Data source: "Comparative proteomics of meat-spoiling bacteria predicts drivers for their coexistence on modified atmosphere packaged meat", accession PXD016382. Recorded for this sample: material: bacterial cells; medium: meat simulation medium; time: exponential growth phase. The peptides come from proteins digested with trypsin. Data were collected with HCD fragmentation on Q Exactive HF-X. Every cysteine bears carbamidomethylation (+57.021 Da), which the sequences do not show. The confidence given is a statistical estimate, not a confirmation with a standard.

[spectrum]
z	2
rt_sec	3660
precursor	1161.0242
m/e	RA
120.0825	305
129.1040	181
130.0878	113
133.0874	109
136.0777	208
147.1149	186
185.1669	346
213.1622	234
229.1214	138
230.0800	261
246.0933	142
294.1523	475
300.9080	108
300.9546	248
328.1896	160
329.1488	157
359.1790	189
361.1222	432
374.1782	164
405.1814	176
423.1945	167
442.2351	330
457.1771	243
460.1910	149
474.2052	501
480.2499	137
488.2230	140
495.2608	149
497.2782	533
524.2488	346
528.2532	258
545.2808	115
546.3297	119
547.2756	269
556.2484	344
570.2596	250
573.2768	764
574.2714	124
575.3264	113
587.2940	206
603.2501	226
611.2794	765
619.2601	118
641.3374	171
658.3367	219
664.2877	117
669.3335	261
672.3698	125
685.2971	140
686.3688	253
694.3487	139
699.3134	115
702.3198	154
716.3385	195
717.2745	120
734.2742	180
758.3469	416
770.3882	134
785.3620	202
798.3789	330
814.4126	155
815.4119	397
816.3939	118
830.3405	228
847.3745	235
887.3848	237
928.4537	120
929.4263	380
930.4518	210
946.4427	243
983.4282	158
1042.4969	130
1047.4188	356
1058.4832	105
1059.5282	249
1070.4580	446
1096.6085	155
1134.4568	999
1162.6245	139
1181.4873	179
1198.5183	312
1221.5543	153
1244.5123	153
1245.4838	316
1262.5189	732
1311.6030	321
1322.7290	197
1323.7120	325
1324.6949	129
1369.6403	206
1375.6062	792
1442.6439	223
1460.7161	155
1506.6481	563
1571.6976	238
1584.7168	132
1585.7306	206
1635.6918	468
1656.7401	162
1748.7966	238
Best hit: LVDNMLEMLQSCEFSTEM(ox)K
Confidence: 0.99
Other possibilities: none in contention
Modifications: oxidation on M18; Formula: C96H157N23O35S4; Mass error: +10.5 ppm; Matched intensity: 66%; Backbone bonds with an ion: 17 of 18; Protein's organism: Carnobacterium maltaromaticum; Precursor neutral mass: 2320.034 Da; Residues whose order the peaks leave open: L1-V2
Peaks accounted for: immonium F = 120.08, y1-H2O = 129.10, y1-NH3 = 130.09, y1 = 147.11, a2 = 185.17, b2 = 213.16, internal DN = 230.08, internal NM = 246.09, y2 = 294.15, b3 = 328.19, internal VDN = 329.15, internal NML = 359.18, internal DNM = 361.12, internal MLE = 374.18, y3-H2O = 405.18, y3 = 423.19, b4 = 442.24, internal VDNM = 460.19, internal DNML = 474.21, internal NMLE = 488.22, y4 = 524.25, a5 = 545.28, y5-CH4SO = 547.28, b5-NH3 = 556.25, b5 = 573.28, y5 = 611.28, b6-NH3 = 669.33, b6 = 686.37, y6-CH4SO = 694.35, y6 = 758.35, b7-NH3 = 798.38, b7 = 815.41, y7 = 887.38, b8-NH3 = 929.43, b8 = 946.44, y8-CH4SO = 983.43, b9-NH3 = 1042.50, y8 = 1047.42, b9 = 1059.53, y9-CH4SO = 1070.46, y9 = 1134.46, y10-CH4SO = 1198.52, y10-H2O = 1244.51, y10-NH3 = 1245.48, y10 = 1262.52, y11-CH4SO = 1311.60, y11 = 1375.61, y12-CH4SO = 1442.64, y12 = 1506.65, y13-CH4SO = 1571.70, y13 = 1635.69, y14 = 1748.80